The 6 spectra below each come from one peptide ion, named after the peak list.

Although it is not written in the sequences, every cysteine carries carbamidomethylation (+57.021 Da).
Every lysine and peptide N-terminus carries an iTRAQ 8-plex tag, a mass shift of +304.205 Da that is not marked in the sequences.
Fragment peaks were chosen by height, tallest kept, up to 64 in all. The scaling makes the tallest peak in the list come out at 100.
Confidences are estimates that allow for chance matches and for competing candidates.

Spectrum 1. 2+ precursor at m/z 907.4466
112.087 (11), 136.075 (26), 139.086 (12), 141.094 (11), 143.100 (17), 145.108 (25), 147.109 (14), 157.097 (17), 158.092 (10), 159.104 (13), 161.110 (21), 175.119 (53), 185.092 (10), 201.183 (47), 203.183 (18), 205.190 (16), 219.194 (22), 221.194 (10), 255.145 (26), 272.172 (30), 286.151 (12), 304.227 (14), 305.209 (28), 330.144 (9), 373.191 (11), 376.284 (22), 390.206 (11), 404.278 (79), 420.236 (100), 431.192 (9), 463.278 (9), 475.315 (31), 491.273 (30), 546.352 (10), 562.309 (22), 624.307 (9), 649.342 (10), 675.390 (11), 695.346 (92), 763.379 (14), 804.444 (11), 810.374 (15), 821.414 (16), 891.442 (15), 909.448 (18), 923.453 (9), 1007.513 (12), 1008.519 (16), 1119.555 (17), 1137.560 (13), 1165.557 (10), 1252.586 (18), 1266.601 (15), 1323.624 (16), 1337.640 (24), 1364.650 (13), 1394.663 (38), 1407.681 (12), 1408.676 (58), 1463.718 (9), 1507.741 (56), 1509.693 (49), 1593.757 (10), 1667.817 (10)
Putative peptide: DAASNQLDAYASQR
Confidence in the match: 99%
Mods: only the fixed ones | Theoretical neutral mass: 1812.8909 Da | Error: -6.8 ppm | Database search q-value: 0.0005 | From protein: Catalase (PTTT1_LOCUS50403, A0A8J9X883)
Marked peaks:
112.087 11 imm(R-NH3)
136.075 26 imm(Y)
139.086 12 ?
141.094 11 ?
143.100 17 ?
145.108 25 ?
147.109 14 ?
157.097 17 ?
158.092 10 y1-NH3
159.104 13 ?
161.110 21 ?
175.119 53 y1
185.092 10 ?
201.183 47 ?
203.183 18 ?
205.190 16 ?
219.194 22 ?
221.194 10 ?
255.145 26 ?
272.172 30 ?
286.151 12 y2-NH3
304.227 14 ?
305.209 28 intact tag
330.144 9 ?
373.191 11 ?
376.284 22 ?
390.206 11 y3
404.278 79 ?
420.236 100 b1
431.192 9 ?
463.278 9 a2
475.315 31 ?
491.273 30 b2
546.352 10 ?
562.309 22 b3
624.307 9 y5
649.342 10 b4
675.390 11 ?
695.346 92 y6
763.379 14 b5
804.444 11 ?
810.374 15 y7
821.414 16 ?
891.442 15 b6
909.448 18 ?
923.453 9 y8
1007.513 12 ?
1008.519 16 ?
1119.555 17 b8
1137.560 13 ?
1165.557 10 y10
1252.586 18 y11
1266.601 15 ?
1323.624 16 y12
1337.640 24 ?
1364.650 13 ?
1394.663 38 y13
1407.681 12 b11-NH3
1408.676 58 ?
1463.718 9 ?
1507.741 56 ?
1509.693 49 ?
1593.757 10 ?
1667.817 10 ?

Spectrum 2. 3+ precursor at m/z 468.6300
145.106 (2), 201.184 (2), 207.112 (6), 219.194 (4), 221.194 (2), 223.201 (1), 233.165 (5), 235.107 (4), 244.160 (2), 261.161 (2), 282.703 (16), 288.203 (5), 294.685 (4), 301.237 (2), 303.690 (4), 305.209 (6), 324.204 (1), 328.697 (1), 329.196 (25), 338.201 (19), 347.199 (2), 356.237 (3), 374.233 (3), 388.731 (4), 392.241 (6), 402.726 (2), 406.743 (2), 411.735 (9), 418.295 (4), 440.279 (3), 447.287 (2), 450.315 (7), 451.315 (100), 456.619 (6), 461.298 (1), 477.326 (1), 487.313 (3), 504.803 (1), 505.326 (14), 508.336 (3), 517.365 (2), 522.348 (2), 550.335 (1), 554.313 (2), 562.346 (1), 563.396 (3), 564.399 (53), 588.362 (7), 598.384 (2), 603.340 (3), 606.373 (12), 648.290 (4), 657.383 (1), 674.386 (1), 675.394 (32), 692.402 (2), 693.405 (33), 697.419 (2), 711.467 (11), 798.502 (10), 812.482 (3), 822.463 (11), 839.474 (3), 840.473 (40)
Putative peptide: SLTSFLK
Confidence in the match: 99%
Mods: only the fixed ones | Theoretical neutral mass: 1402.8645 Da | Error: +2.6 ppm | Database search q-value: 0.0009 | From protein: Nop domain-containing protein (PHATRDRAFT_19552, B7FW92)
Marked peaks:
145.106 2 ?
201.184 2 ?
207.112 6 internal SF-CO
219.194 4 ?
221.194 2 ?
223.201 1 ?
233.165 5 ?
235.107 4 internal SF
244.160 2 ?
261.161 2 ?
282.703 16 y2^2
288.203 5 ?
294.685 4 ?
301.237 2 ?
303.690 4 ?
305.209 6 intact tag
324.204 1 ?
328.697 1 ?
329.196 25 ?
338.201 19 ?
347.199 2 ?
356.237 3 y3^2
374.233 3 ?
388.731 4 ?
392.241 6 b1
402.726 2 ?
406.743 2 ?
411.735 9 ?
418.295 4 ?
440.279 3 ?
447.287 2 ?
450.315 7 ?
451.315 100 y1
456.619 6 ?
461.298 1 ?
477.326 1 a2
487.313 3 b2-H2O
504.803 1 ?
505.326 14 b2
508.336 3 ?
517.365 2 ?
522.348 2 ?
550.335 1 ?
554.313 2 ?
562.346 1 ?
563.396 3 ?
564.399 53 y2
588.362 7 b3-H2O
598.384 2 ?
603.340 3 ?
606.373 12 b3
648.290 4 ?
657.383 1 ?
674.386 1 ?
675.394 32 b4-H2O
692.402 2 ?
693.405 33 b4
697.419 2 ?
711.467 11 y3
798.502 10 y4
812.482 3 a5
822.463 11 b5-H2O
839.474 3 ?
840.473 40 b5

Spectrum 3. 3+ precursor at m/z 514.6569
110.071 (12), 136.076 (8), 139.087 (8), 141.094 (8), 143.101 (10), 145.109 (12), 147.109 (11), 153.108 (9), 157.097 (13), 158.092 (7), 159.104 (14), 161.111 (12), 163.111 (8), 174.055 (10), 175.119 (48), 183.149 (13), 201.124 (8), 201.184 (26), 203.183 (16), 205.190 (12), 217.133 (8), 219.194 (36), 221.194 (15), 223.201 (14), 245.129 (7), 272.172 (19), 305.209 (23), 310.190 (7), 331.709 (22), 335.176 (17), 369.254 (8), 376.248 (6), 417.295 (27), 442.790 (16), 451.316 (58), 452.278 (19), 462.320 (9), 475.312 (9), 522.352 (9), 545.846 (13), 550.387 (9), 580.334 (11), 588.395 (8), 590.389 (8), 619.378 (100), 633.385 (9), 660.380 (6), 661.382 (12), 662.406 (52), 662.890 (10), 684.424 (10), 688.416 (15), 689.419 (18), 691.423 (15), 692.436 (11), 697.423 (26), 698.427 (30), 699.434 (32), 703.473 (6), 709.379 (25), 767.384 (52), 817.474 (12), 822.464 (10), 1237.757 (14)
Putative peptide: FQELLKR
Confidence in the match: 98%
Mods: only the fixed ones | Theoretical neutral mass: 1540.9551 Da | Error: -4.0 ppm | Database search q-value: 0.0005 | From protein: Uncharacterized protein (PTTT1_LOCUS3768, A0A8J9T576)
Marked peaks:
110.071 12 ?
136.076 8 ?
139.087 8 ?
141.094 8 ?
143.101 10 ?
145.109 12 ?
147.109 11 ?
153.108 9 ?
157.097 13 ?
158.092 7 y1-NH3
159.104 14 ?
161.111 12 ?
163.111 8 ?
174.055 10 ?
175.119 48 y1
183.149 13 ?
201.124 8 ?
201.184 26 ?
203.183 16 ?
205.190 12 ?
217.133 8 ?
219.194 36 ?
221.194 15 ?
223.201 14 ?
245.129 7 ?
272.172 19 ?
305.209 23 intact tag
310.190 7 ?
331.709 22 ?
335.176 17 ?
369.254 8 ?
376.248 6 ?
417.295 27 y4^2
442.790 16 ?
451.316 58 ?
452.278 19 b1
462.320 9 ?
475.312 9 ?
522.352 9 ?
545.846 13 y6^2
550.387 9 ?
580.334 11 b2
588.395 8 ?
590.389 8 y2-NH3
619.378 100 ?
633.385 9 ?
660.380 6 ?
661.382 12 ?
662.406 52 ?
662.890 10 ?
684.424 10 b6^2
688.416 15 ?
689.419 18 ?
691.423 15 ?
692.436 11 ?
697.423 26 ?
698.427 30 ?
699.434 32 ?
703.473 6 y3-NH3
709.379 25 b3
767.384 52 ?
817.474 12 ?
822.464 10 b4
1237.757 14 ?

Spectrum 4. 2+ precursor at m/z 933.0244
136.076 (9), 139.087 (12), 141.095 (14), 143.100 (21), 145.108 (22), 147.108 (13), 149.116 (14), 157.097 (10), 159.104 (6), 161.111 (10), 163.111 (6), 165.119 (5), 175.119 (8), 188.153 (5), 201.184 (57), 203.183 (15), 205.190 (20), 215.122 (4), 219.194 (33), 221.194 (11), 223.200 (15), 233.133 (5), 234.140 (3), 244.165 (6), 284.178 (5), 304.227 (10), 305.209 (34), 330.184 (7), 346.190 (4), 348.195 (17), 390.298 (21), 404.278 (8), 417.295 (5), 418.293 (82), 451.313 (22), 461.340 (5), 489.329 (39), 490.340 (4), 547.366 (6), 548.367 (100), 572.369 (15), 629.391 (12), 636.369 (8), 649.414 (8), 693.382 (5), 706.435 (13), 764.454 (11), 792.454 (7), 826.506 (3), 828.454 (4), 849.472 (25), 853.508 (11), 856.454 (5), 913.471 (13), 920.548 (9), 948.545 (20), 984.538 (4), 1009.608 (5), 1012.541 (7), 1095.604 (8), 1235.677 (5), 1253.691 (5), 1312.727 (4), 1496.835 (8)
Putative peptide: IAM(ox)GYGVFGTPK
Confidence in the match: 99%
Mods: oxidation on M3 | Theoretical neutral mass: 1864.0378 Da | Error: -1.9 ppm | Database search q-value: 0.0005 | From protein: DSBA-like thioredoxin domain-containing protein (PTTT1_LOCUS28560, A0A8J9S989)
Marked peaks:
136.076 9 imm(Y)
139.087 12 ?
141.095 14 ?
143.100 21 ?
145.108 22 ?
147.108 13 ?
149.116 14 ?
157.097 10 ?
159.104 6 ?
161.111 10 ?
163.111 6 ?
165.119 5 ?
175.119 8 ?
188.153 5 ?
201.184 57 ?
203.183 15 ?
205.190 20 ?
215.122 4 ?
219.194 33 ?
221.194 11 ?
223.200 15 ?
233.133 5 ?
234.140 3 ?
244.165 6 ?
284.178 5 ?
304.227 10 ?
305.209 34 intact tag
330.184 7 ?
346.190 4 ?
348.195 17 ?
390.298 21 a1
404.278 8 ?
417.295 5 ?
418.293 82 b1
451.313 22 y1
461.340 5 a2
489.329 39 b2
490.340 4 ?
547.366 6 ?
548.367 100 y2
572.369 15 b3-CH4SO
629.391 12 b4-CH4SO
636.369 8 b3
649.414 8 y3
693.382 5 b4
706.435 13 y4
764.454 11 ?
792.454 7 b5-CH4SO
826.506 3 ?
828.454 4 a5
849.472 25 b6-CH4SO
853.508 11 y5
856.454 5 b5
913.471 13 b6
920.548 9 ?
948.545 20 b7-CH4SO
984.538 4 a7
1009.608 5 y7
1012.541 7 b7
1095.604 8 b8-CH4SO
1235.677 5 ?
1253.691 5 ?
1312.727 4 ?
1496.835 8 ?

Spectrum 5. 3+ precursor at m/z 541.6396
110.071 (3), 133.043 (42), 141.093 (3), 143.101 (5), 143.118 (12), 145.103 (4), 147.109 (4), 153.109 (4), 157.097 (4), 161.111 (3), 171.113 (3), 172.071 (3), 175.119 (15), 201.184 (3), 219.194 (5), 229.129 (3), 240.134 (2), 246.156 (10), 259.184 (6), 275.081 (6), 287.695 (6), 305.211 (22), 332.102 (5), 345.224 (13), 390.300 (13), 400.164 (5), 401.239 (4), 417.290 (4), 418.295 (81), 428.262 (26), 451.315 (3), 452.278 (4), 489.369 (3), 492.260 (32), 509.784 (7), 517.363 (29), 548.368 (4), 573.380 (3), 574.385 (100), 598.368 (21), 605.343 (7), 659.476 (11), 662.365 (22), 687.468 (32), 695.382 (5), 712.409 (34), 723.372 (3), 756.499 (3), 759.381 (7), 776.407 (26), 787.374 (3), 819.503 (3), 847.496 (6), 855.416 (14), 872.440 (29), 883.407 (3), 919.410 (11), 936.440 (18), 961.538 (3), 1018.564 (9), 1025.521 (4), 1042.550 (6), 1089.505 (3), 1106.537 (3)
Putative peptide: IVGLCNGIM(ox)VAR
Confidence in the match: 99%
Mods: oxidation on M9 | Theoretical neutral mass: 1621.8951 Da | Error: +1.2 ppm | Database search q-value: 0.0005
Marked peaks:
110.071 3 ?
133.043 42 imm(C(cam))
141.093 3 ?
143.101 5 ?
143.118 12 internal GL-CO
145.103 4 ?
147.109 4 ?
153.109 4 ?
157.097 4 internal VG
161.111 3 ?
171.113 3 internal GL
172.071 3 internal NG
175.119 15 y1
201.184 3 ?
219.194 5 ?
229.129 3 y2-NH3
240.134 2 ?
246.156 10 y2
259.184 6 ?
275.081 6 internal CN
287.695 6 ?
305.211 22 intact tag
332.102 5 internal CNG
345.224 13 y3
390.300 13 a1
400.164 5 ?
401.239 4 ?
417.290 4 ?
418.295 81 b1
428.262 26 y4-CH4SO
451.315 3 ?
452.278 4 ?
489.369 3 a2
492.260 32 y4
509.784 7 ?
517.363 29 b2
548.368 4 ?
573.380 3 ?
574.385 100 b3
598.368 21 y6-CH4SO
605.343 7 y5
659.476 11 a4
662.365 22 y6
687.468 32 b4
695.382 5 ?
712.409 34 y7-CH4SO
723.372 3 ?
756.499 3 ?
759.381 7 y7-NH3
776.407 26 y7
787.374 3 ?
819.503 3 a5
847.496 6 b5
855.416 14 ?
872.440 29 y8-CH4SO
883.407 3 ?
919.410 11 y8-NH3
936.440 18 y8
961.538 3 b6
1018.564 9 b7
1025.521 4 ?
1042.550 6 y10-CH4SO
1089.505 3 y10-NH3
1106.537 3 y10

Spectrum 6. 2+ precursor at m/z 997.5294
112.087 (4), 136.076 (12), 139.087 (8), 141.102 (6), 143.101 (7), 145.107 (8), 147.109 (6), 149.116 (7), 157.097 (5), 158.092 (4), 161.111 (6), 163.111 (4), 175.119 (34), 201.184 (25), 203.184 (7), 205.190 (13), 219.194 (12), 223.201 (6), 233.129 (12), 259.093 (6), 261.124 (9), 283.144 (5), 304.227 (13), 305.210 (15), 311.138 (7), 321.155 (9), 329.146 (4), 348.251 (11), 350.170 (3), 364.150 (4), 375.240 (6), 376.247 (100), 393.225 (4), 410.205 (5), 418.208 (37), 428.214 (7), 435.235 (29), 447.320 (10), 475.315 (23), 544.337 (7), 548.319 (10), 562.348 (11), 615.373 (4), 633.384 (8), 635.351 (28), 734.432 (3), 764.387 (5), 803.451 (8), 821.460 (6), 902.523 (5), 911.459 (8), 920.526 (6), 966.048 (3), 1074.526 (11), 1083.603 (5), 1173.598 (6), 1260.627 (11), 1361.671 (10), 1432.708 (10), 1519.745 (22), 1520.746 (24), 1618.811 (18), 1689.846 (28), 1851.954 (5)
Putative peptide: AVSATSVYFESLPYR
Confidence in the match: 99%
Mods: only the fixed ones | Theoretical neutral mass: 1993.0463 Da | Error: -1.1 ppm | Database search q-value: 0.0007 | From protein: Serine hydroxymethyltransferase (PTTT1_LOCUS44092, A0A8J9TKJ8)
Marked peaks:
112.087 4 imm(R-NH3)
136.076 12 imm(Y)
139.087 8 ?
141.102 6 ?
143.101 7 ?
145.107 8 ?
147.109 6 ?
149.116 7 ?
157.097 5 ?
158.092 4 y1-NH3
161.111 6 ?
163.111 4 ?
175.119 34 y1
201.184 25 ?
203.184 7 ?
205.190 13 ?
219.194 12 ?
223.201 6 ?
233.129 12 internal PY-CO
259.093 6 ?
261.124 9 internal PY
283.144 5 internal YF-CO
304.227 13 ?
305.210 15 intact tag
311.138 7 internal YF
321.155 9 y2-NH3
329.146 4 ?
348.251 11 a1
350.170 3 internal SVY
364.150 4 internal FES
375.240 6 ?
376.247 100 b1
393.225 4 ?
410.205 5 internal VYF
418.208 37 y3-NH3
428.214 7 ?
435.235 29 y3
447.320 10 a2
475.315 23 b2
544.337 7 b3-H2O
548.319 10 y4
562.348 11 b3
615.373 4 b4-H2O
633.384 8 b4
635.351 28 y5
734.432 3 b5
764.387 5 y6
803.451 8 b6-H2O
821.460 6 b6
902.523 5 b7-H2O
911.459 8 y7
920.526 6 b7
966.048 3 ?
1074.526 11 y8
1083.603 5 b8
1173.598 6 y9
1260.627 11 y10
1361.671 10 y11
1432.708 10 y12
1519.745 22 y13
1520.746 24 y13 isotope
1618.811 18 y14
1689.846 28 ?
1851.954 5 ?

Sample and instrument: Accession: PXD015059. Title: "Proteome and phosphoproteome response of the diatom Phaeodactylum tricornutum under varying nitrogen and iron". Sample species: Phaeodactylum tricornutum. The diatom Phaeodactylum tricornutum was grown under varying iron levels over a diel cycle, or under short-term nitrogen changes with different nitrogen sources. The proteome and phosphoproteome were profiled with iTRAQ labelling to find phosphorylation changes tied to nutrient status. Proteins were proteolysed with trypsin. For these measurements the instrument was LTQ Orbitrap Velos.